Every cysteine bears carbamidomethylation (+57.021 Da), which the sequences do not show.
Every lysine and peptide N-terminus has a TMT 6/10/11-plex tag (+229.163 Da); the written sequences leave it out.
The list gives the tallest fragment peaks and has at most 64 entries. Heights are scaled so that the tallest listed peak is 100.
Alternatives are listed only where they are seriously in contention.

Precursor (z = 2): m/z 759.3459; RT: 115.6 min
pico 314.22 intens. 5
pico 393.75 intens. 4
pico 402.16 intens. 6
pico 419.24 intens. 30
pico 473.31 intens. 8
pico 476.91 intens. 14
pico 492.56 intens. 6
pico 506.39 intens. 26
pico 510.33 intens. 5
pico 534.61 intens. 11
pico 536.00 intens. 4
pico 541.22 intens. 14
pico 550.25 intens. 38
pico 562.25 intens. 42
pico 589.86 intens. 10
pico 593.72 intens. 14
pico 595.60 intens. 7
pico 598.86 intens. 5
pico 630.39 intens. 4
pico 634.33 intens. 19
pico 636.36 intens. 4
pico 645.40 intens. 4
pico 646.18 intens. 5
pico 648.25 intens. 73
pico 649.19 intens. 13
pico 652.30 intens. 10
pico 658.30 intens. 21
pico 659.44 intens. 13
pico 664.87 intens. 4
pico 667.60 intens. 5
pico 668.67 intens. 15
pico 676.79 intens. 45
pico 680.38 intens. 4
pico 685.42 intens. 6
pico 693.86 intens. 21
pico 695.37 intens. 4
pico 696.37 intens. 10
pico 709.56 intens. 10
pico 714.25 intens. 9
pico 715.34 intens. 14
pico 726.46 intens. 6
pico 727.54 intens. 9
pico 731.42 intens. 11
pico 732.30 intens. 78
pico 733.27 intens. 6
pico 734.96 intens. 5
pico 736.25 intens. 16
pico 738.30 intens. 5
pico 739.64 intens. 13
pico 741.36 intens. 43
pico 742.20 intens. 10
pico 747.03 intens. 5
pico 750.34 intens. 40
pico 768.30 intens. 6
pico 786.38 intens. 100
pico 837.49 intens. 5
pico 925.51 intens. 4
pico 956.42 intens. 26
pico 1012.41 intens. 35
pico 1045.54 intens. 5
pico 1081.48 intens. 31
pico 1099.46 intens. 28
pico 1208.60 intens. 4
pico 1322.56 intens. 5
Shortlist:
* CGDSHPESPVGF | 99%
Modifications: only the fixed ones
Chemical formula: C62[13C]4H97N16[15N]O22S
Error: -3.1 ppm
Bond coverage: 6 of 11
From protein: Choline/ethanolaminephosphotransferase 1 (Cept1, Q6AXM5)
Protein positions: 11-22
Taxon: Rattus norvegicus
Precursor neutral mass: 1516.677 Da
Residues whose order the peaks leave open: C1-D3, S4-H5, P6-E7, P9-V10
Peak annotations: 786.38 (b5), 732.30 (y7), 648.25 (b10(2+)), 676.79 (b11(2+)), 562.25 (b3), 750.34 (precursor-H2O(2+)), 550.25 (b8(2+)), 1012.41 (b7), 1081.48 (b8-H2O), 419.24 (y4 or a2), 1099.46 (b8), 506.39 (y5), 956.42 (y9), 714.25 (y7-H2O), 768.30 (b5-H2O), 402.16 (y4-NH3), 733.27 (y7 13C)

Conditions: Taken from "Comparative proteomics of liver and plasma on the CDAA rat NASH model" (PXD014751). Species sampled: Rattus norvegicus. The sample: strain: Han Wistar (RjHan:WI); time: 12 weeks on diet; diet: CDAA and CSAA animals mixed in one TMT plex. Proteolysis was carried out with trypsin. Measured on Orbitrap Fusion Lumos (CID). Fragment masses are of low resolution, good to about 0.5 m/z.